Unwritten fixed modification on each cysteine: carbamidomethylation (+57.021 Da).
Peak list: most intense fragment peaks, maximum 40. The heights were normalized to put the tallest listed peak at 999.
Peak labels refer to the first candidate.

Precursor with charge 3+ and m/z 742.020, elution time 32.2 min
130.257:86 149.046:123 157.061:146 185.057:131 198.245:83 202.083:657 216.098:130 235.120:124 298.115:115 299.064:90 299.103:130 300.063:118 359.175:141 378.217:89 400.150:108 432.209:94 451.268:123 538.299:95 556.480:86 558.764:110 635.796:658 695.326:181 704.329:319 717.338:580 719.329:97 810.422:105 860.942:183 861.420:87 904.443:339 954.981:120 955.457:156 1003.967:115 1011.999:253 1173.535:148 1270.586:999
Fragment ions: 717.338 = y6 | 359.175 = y6 2+ | 558.764 = y10 2+ | 1173.535 = y11 +G | 1270.586 = y12 +P | 635.796 = y12 2+ | 704.329 = y13 2+ +H | 860.942 = y16 2+ +TLV | 904.443 = y17 2+ +S | 954.981 = y18 2+ +T | 1011.999 = y19 2+ +N | 202.083 = b2 +SN | 695.326 = y13-H2O 2+ | 185.057 = b2-NH3 | 298.115 = b3-H2O | 299.103 = b3-NH3 | 400.150 = b4-NH3 | 216.098 = int. NT | 235.120 = int. HP | 451.268 = int. TLVH
Best candidate: SNNTSTLVHPGPSSQPCGVER
Posterior probability: 90%
Modified residues: only the fixed ones; Monoisotopic mass: 2223.0338 Da; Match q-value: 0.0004; Order taken from the database: S1-N2, T6-V8, P12-Q15, P16-R21

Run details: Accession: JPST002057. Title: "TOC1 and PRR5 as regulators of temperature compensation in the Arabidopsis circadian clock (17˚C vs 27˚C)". The sample was prepared from Arabidopsis thaliana. Digestion was done with trypsin. The instrument in this experiment was Orbitrap Exploris 480; ions were fragmented by HCD.